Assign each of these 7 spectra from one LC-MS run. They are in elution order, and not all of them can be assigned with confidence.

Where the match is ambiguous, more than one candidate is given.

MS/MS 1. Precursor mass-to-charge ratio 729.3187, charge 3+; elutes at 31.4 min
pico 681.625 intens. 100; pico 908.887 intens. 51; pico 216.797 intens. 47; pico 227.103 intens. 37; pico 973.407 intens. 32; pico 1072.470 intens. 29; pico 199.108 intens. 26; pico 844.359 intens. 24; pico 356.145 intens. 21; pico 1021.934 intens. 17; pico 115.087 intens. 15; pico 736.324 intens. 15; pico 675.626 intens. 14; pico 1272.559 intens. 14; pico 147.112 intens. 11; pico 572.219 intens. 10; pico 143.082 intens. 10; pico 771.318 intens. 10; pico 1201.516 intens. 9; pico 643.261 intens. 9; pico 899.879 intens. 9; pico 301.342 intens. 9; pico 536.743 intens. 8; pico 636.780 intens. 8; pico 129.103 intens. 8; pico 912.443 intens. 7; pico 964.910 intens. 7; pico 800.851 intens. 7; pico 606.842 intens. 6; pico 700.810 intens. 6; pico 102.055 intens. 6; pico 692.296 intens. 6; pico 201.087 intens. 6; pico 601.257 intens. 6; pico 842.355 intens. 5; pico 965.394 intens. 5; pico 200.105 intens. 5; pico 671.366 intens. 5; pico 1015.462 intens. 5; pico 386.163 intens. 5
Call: AAPEESEAQAEGCSEERTYK at M+1
Match probability: 99%
Share of listed intensity explained: 82%
Backbone bonds with an ion: 13 of 19
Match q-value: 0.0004
Protein: H/ACA ribonucleoprotein complex subunit 2 (Nhp2, Q9CRB2)
Fragment annotation:
pico 681.625 intens. 100 "y18 3+"; pico 908.887 intens. 51 "y16 2+"; pico 216.797 intens. 47 "none"; pico 227.103 intens. 37 "PE internal"; pico 973.407 intens. 32 "y17 2+"; pico 1072.470 intens. 29 "y9"; pico 199.108 intens. 26 "PE-CO internal"; pico 844.359 intens. 24 "y15 2+"; pico 356.145 intens. 21 "PEE internal"; pico 1021.934 intens. 17 "y18 2+"; pico 115.087 intens. 15 "a2"; pico 736.324 intens. 15 "y13 2+"; pico 675.626 intens. 14 "none"; pico 1272.559 intens. 14 "y11"; pico 147.112 intens. 11 "y1"; pico 572.219 intens. 10 "PEESE internal"; pico 143.082 intens. 10 "b2"; pico 771.318 intens. 10 "none"; pico 1201.516 intens. 9 "y10"; pico 643.261 intens. 9 "PEESEA internal"; pico 899.879 intens. 9 "y16-H2O 2+"; pico 301.342 intens. 9 "none"; pico 536.743 intens. 8 "y9 2+"; pico 636.780 intens. 8 "y11 2+"; pico 129.103 intens. 8 "y1-H2O"; pico 912.443 intens. 7 "y7"; pico 964.910 intens. 7 "y17-NH3 2+"; pico 800.851 intens. 7 "y14 2+"; pico 606.842 intens. 6 "none"; pico 700.810 intens. 6 "y12 2+"; pico 102.055 intens. 6 "imm(E)"; pico 692.296 intens. 6 "y12-NH3 2+"; pico 201.087 intens. 6 "EA internal"; pico 601.257 intens. 6 "y10 2+"; pico 842.355 intens. 5 "none"; pico 965.394 intens. 5 "none"; pico 200.105 intens. 5 "none"; pico 671.366 intens. 5 "none"; pico 1015.462 intens. 5 "y8"; pico 386.163 intens. 5 "none"

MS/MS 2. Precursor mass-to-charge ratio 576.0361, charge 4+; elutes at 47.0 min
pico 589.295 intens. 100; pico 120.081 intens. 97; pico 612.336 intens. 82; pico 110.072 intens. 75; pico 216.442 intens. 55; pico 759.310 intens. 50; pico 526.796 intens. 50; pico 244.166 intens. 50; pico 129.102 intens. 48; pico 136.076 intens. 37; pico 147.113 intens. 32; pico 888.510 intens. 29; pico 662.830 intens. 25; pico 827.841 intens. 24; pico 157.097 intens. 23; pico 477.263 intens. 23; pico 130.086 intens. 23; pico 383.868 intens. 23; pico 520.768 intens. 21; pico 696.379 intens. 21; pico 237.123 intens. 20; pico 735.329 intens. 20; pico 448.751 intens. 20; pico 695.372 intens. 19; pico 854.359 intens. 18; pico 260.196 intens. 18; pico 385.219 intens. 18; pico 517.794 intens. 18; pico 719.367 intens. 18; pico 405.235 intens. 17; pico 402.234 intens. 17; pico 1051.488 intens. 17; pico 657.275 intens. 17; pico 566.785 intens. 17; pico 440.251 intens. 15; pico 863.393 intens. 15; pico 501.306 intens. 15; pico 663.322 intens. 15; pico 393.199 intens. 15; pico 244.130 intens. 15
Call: LRDNREQQHFLQDCQELK at M+1
Match probability: 90%
Share of listed intensity explained: 43%
Backbone bonds with an ion: 8 of 17
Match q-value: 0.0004
Protein: MKIAA0302 protein (Sptbn2, Q6A087)
Fragment annotation:
pico 589.295 intens. 100 "b9 2+"; pico 120.081 intens. 97 "imm(F)"; pico 612.336 intens. 82 "none"; pico 110.072 intens. 75 "imm(H)"; pico 216.442 intens. 55 "none"; pico 759.310 intens. 50 "none"; pico 526.796 intens. 50 "none"; pico 244.166 intens. 50 "none"; pico 129.102 intens. 48 "y1-H2O"; pico 136.076 intens. 37 "none"; pico 147.113 intens. 32 "y1"; pico 888.510 intens. 29 "none"; pico 662.830 intens. 25 "b10 2+"; pico 827.841 intens. 24 "none"; pico 157.097 intens. 23 "none"; pico 477.263 intens. 23 "none"; pico 130.086 intens. 23 "y1-NH3"; pico 383.868 intens. 23 "none"; pico 520.768 intens. 21 "b8 2+"; pico 696.379 intens. 21 "none"; pico 237.123 intens. 20 "none"; pico 735.329 intens. 20 "y6"; pico 448.751 intens. 20 "none"; pico 695.372 intens. 19 "none"; pico 854.359 intens. 18 "none"; pico 260.196 intens. 18 "y2"; pico 385.219 intens. 18 "b3"; pico 517.794 intens. 18 "none"; pico 719.367 intens. 18 "b11 2+"; pico 405.235 intens. 17 "none"; pico 402.234 intens. 17 "none"; pico 1051.488 intens. 17 "none"; pico 657.275 intens. 17 "none"; pico 566.785 intens. 17 "none"; pico 440.251 intens. 15 "none"; pico 863.393 intens. 15 "y7"; pico 501.306 intens. 15 "none"; pico 663.322 intens. 15 "none"; pico 393.199 intens. 15 "b9 3+"; pico 244.130 intens. 15 "none"

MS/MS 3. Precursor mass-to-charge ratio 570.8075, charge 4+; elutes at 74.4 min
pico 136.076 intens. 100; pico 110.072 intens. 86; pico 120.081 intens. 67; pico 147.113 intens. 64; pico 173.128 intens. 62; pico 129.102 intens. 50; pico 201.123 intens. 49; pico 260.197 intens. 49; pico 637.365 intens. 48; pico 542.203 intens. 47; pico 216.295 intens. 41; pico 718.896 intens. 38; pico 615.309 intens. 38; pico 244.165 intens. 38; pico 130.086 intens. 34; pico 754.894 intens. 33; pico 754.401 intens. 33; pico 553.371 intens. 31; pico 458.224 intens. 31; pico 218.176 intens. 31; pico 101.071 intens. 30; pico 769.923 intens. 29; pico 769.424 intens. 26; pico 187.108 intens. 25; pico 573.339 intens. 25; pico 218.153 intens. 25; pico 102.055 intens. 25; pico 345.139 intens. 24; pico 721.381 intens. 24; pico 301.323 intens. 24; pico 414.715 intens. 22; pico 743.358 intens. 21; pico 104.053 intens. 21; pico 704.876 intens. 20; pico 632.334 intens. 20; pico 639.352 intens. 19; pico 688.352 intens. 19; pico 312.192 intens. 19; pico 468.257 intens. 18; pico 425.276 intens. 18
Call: ERISEQTYQLSRW(+31.99)TPIIK
Match probability: 35%
Runners-up: something unlisted, 65%
Fragment annotation:
pico 136.076 intens. 100 "imm(Y)"; pico 110.072 intens. 86 "none"; pico 120.081 intens. 67 "none"; pico 147.113 intens. 64 "y1"; pico 173.128 intens. 62 "none"; pico 129.102 intens. 50 "y1-H2O"; pico 201.123 intens. 49 "none"; pico 260.197 intens. 49 "y2"; pico 637.365 intens. 48 "y10 2+"; pico 542.203 intens. 47 "none"; pico 216.295 intens. 41 "none"; pico 718.896 intens. 38 "y11 2+"; pico 615.309 intens. 38 "b5"; pico 244.165 intens. 38 "none"; pico 130.086 intens. 34 "y1-NH3"; pico 754.894 intens. 33 "none"; pico 754.401 intens. 33 "none"; pico 553.371 intens. 31 "y5-H2O"; pico 458.224 intens. 31 "ISEQ internal"; pico 218.176 intens. 31 "none"; pico 101.071 intens. 30 "imm(Q)"; pico 769.923 intens. 29 "y12 2+ isotope"; pico 769.424 intens. 26 "y12 2+"; pico 187.108 intens. 25 "none"; pico 573.339 intens. 25 "y9 2+"; pico 218.153 intens. 25 "none"; pico 102.055 intens. 25 "a1"; pico 345.139 intens. 24 "SEQ internal"; pico 721.381 intens. 24 "none"; pico 301.323 intens. 24 "none"; pico 414.715 intens. 22 "none"; pico 743.358 intens. 21 "b6"; pico 104.053 intens. 21 "none"; pico 704.876 intens. 20 "none"; pico 632.334 intens. 20 "none"; pico 639.352 intens. 19 "none"; pico 688.352 intens. 19 "none"; pico 312.192 intens. 19 "TPI internal"; pico 468.257 intens. 18 "b4-H2O"; pico 425.276 intens. 18 "TPII internal"

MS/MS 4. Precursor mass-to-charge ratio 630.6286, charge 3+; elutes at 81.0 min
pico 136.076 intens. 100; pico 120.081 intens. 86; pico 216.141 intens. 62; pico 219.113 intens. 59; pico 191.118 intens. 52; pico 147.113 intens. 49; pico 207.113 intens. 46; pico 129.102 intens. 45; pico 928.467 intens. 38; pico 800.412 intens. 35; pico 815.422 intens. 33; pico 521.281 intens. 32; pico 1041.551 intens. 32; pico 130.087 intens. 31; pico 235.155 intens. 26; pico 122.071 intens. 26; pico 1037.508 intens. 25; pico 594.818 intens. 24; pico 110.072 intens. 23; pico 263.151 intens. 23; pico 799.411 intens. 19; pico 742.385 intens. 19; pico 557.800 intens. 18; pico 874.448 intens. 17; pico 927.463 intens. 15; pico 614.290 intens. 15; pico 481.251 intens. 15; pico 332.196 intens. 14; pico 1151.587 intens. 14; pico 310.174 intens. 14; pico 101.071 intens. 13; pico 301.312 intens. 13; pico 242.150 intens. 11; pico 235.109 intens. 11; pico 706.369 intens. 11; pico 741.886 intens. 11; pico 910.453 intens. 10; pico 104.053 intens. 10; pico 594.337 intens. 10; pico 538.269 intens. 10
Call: AYTDTGMIYFIDHNTK
Match probability: 90%
Error: -1.4 ppm
Share of listed intensity explained: 42%
Backbone bonds with an ion: 5 of 15
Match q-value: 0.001
Protein: Membrane-associated guanylate kinase, WW and PDZ domain-containing protein 3 (Magi3, Q9EQJ9)
Termini: one end was not made by the enzyme
Fragment annotation:
pico 136.076 intens. 100 "imm(Y)"; pico 120.081 intens. 86 "imm(F)"; pico 216.141 intens. 62 "none"; pico 219.113 intens. 59 "none"; pico 191.118 intens. 52 "none"; pico 147.113 intens. 49 "y1"; pico 207.113 intens. 46 "a2"; pico 129.102 intens. 45 "y1-H2O"; pico 928.467 intens. 38 "none"; pico 800.412 intens. 35 "none"; pico 815.422 intens. 33 "none"; pico 521.281 intens. 32 "none"; pico 1041.551 intens. 32 "none"; pico 130.087 intens. 31 "y1-NH3"; pico 235.155 intens. 26 "none"; pico 122.071 intens. 26 "none"; pico 1037.508 intens. 25 "y8"; pico 594.818 intens. 24 "none"; pico 110.072 intens. 23 "imm(H)"; pico 263.151 intens. 23 "none"; pico 799.411 intens. 19 "none"; pico 742.385 intens. 19 "none"; pico 557.800 intens. 18 "none"; pico 874.448 intens. 17 "y7"; pico 927.463 intens. 15 "none"; pico 614.290 intens. 15 "y5"; pico 481.251 intens. 15 "y4-H2O"; pico 332.196 intens. 14 "none"; pico 1151.587 intens. 14 "none"; pico 310.174 intens. 14 "none"; pico 101.071 intens. 13 "none"; pico 301.312 intens. 13 "none"; pico 242.150 intens. 11 "none"; pico 235.109 intens. 11 "b2"; pico 706.369 intens. 11 "none"; pico 741.886 intens. 11 "none"; pico 910.453 intens. 10 "none"; pico 104.053 intens. 10 "imm(M)"; pico 594.337 intens. 10 "none"; pico 538.269 intens. 10 "none"

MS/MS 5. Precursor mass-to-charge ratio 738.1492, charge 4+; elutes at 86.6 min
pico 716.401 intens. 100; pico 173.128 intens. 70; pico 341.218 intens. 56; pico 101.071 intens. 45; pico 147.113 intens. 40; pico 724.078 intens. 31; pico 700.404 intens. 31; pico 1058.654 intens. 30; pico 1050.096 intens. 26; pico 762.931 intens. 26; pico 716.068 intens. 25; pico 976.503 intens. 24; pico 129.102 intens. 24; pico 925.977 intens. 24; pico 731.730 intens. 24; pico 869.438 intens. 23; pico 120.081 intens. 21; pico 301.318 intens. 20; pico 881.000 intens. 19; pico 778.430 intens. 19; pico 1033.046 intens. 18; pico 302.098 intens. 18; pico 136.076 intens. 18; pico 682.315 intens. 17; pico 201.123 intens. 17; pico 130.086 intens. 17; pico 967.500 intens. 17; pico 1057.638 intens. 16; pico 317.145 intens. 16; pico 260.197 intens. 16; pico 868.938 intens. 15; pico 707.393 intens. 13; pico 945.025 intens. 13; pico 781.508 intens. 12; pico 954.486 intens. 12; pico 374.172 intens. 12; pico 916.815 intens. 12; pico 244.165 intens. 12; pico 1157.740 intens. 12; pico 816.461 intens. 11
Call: SIN(+0.98)GELYAPLQHVSAVLPGGAADRAGVRK at M+2
Match probability: 90%
Share of listed intensity explained: 42%
Backbone bonds with an ion: 8 of 28
Protein: Sorting nexin-27 (Snx27, Q3UHD6)
Fragment annotation:
pico 716.401 intens. 100 "none"; pico 173.128 intens. 70 "a2"; pico 341.218 intens. 56 "none"; pico 101.071 intens. 45 "imm(Q)"; pico 147.113 intens. 40 "y1"; pico 724.078 intens. 31 "y22 3+"; pico 700.404 intens. 31 "y21 3+"; pico 1058.654 intens. 30 "none"; pico 1050.096 intens. 26 "y21 2+"; pico 762.931 intens. 26 "y16 2+"; pico 716.068 intens. 25 "none"; pico 976.503 intens. 24 "none"; pico 129.102 intens. 24 "y1-H2O"; pico 925.977 intens. 24 "none"; pico 731.730 intens. 24 "none"; pico 869.438 intens. 23 "none"; pico 120.081 intens. 21 "none"; pico 301.318 intens. 20 "none"; pico 881.000 intens. 19 "y18 2+"; pico 778.430 intens. 19 "y23 3+"; pico 1033.046 intens. 18 "none"; pico 302.098 intens. 18 "N(+0.98)GE internal"; pico 136.076 intens. 18 "imm(Y)"; pico 682.315 intens. 17 "none"; pico 201.123 intens. 17 "b2"; pico 130.086 intens. 17 "y1-NH3"; pico 967.500 intens. 17 "none"; pico 1057.638 intens. 16 "none"; pico 317.145 intens. 16 "none"; pico 260.197 intens. 16 "none"; pico 868.938 intens. 15 "none"; pico 707.393 intens. 13 "none"; pico 945.025 intens. 13 "y19 2+"; pico 781.508 intens. 12 "none"; pico 954.486 intens. 12 "none"; pico 374.172 intens. 12 "none"; pico 916.815 intens. 12 "none"; pico 244.165 intens. 12 "none"; pico 1157.740 intens. 12 "none"; pico 816.461 intens. 11 "none"

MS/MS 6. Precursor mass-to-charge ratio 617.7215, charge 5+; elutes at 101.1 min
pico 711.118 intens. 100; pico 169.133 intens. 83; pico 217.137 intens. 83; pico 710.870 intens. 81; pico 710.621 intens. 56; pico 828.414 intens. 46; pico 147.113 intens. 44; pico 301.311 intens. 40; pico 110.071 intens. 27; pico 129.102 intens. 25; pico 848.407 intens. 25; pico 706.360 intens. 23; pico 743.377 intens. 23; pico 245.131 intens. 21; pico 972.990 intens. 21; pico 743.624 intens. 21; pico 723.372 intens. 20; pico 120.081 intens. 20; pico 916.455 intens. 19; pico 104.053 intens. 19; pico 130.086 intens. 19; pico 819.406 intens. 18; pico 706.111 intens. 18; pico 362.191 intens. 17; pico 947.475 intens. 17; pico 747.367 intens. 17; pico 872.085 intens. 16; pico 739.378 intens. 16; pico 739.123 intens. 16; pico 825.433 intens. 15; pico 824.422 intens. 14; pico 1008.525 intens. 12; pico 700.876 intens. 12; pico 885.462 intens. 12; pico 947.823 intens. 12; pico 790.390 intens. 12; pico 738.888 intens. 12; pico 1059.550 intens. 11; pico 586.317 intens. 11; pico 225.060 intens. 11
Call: IMSVIREWGSGSDTLRCLALATHDNPLK at M+1
Match probability: 60%
Runners-up: something unlisted, 40%
Fragment annotation:
pico 711.118 intens. 100 "none"; pico 169.133 intens. 83 "none"; pico 217.137 intens. 83 "a2"; pico 710.870 intens. 81 "none"; pico 710.621 intens. 56 "none"; pico 828.414 intens. 46 "none"; pico 147.113 intens. 44 "y1"; pico 301.311 intens. 40 "none"; pico 110.071 intens. 27 "imm(H)"; pico 129.102 intens. 25 "y1-H2O"; pico 848.407 intens. 25 "none"; pico 706.360 intens. 23 "none"; pico 743.377 intens. 23 "none"; pico 245.131 intens. 21 "b2"; pico 972.990 intens. 21 "none"; pico 743.624 intens. 21 "none"; pico 723.372 intens. 20 "y6"; pico 120.081 intens. 20 "none"; pico 916.455 intens. 19 "none"; pico 104.053 intens. 19 "imm(M)"; pico 130.086 intens. 19 "y1-NH3"; pico 819.406 intens. 18 "none"; pico 706.111 intens. 18 "none"; pico 362.191 intens. 17 "y6 2+"; pico 947.475 intens. 17 "none"; pico 747.367 intens. 17 "none"; pico 872.085 intens. 16 "none"; pico 739.378 intens. 16 "none"; pico 739.123 intens. 16 "none"; pico 825.433 intens. 15 "none"; pico 824.422 intens. 14 "y7"; pico 1008.525 intens. 12 "none"; pico 700.876 intens. 12 "none"; pico 885.462 intens. 12 "none"; pico 947.823 intens. 12 "none"; pico 790.390 intens. 12 "none"; pico 738.888 intens. 12 "none"; pico 1059.550 intens. 11 "none"; pico 586.317 intens. 11 "y5"; pico 225.060 intens. 11 "none"

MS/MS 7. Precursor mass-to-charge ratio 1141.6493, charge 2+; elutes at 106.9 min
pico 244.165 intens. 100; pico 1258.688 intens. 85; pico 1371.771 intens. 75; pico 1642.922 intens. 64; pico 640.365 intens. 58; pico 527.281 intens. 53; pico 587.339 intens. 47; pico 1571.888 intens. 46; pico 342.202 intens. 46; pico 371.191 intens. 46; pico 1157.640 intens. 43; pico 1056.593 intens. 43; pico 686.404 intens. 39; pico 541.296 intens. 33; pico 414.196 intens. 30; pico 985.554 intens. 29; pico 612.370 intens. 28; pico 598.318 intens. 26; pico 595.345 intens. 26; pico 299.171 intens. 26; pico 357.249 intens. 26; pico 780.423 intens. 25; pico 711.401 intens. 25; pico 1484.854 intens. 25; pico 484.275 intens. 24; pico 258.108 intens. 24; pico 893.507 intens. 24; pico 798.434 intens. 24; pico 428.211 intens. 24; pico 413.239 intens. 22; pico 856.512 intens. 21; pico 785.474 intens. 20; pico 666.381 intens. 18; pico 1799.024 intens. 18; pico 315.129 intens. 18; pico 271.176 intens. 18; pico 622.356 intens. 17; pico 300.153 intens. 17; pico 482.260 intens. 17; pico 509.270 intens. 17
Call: LLDAAGVASLLTTAEAVVTEIPK
Match probability: 99%
Error: +2.6 ppm
Share of listed intensity explained: 83%
Backbone bonds with an ion: 18 of 22
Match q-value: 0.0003
Protein: 60 kDa heat shock protein, mitochondrial (Hspd1, P63038)
Termini: one end was not made by the enzyme
Fragment annotation:
pico 244.165 intens. 100 "y2"; pico 1258.688 intens. 85 "y12"; pico 1371.771 intens. 75 "y13"; pico 1642.922 intens. 64 "y16"; pico 640.365 intens. 58 "b7"; pico 527.281 intens. 53 "none"; pico 587.339 intens. 47 "y5"; pico 1571.888 intens. 46 "y15"; pico 342.202 intens. 46 "b3"; pico 371.191 intens. 46 "LDAA internal"; pico 1157.640 intens. 43 "y11"; pico 1056.593 intens. 43 "y10"; pico 686.404 intens. 39 "y6"; pico 541.296 intens. 33 "b6"; pico 414.196 intens. 30 "none"; pico 985.554 intens. 29 "y9"; pico 612.370 intens. 28 "a7"; pico 598.318 intens. 26 "none"; pico 595.345 intens. 26 "none"; pico 299.171 intens. 26 "AAGV internal"; pico 357.249 intens. 26 "y3"; pico 780.423 intens. 25 "b9-H2O"; pico 711.401 intens. 25 "b8"; pico 1484.854 intens. 25 "y14"; pico 484.275 intens. 24 "b5"; pico 258.108 intens. 24 "DAA internal"; pico 893.507 intens. 24 "b10-H2O"; pico 798.434 intens. 24 "b9"; pico 428.211 intens. 24 "none"; pico 413.239 intens. 22 "b4"; pico 856.512 intens. 21 "y8"; pico 785.474 intens. 20 "y7"; pico 666.381 intens. 18 "none"; pico 1799.024 intens. 18 "y18"; pico 315.129 intens. 18 "DAAG internal"; pico 271.176 intens. 18 "none"; pico 622.356 intens. 17 "b7-H2O"; pico 300.153 intens. 17 "LDA internal"; pico 482.260 intens. 17 "none"; pico 509.270 intens. 17 "none"

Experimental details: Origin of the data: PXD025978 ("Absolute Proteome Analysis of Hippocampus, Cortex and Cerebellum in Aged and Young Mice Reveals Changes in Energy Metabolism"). The sample is from Mus musculus. Experimental condition: strain: C57BL/10J; extract: SDS lysate, MED FASP LysC and trypsin digest. The proteins were cleaved with trypsin. Fragmentation was carried out by HCD, with Q Exactive HF as the instrument.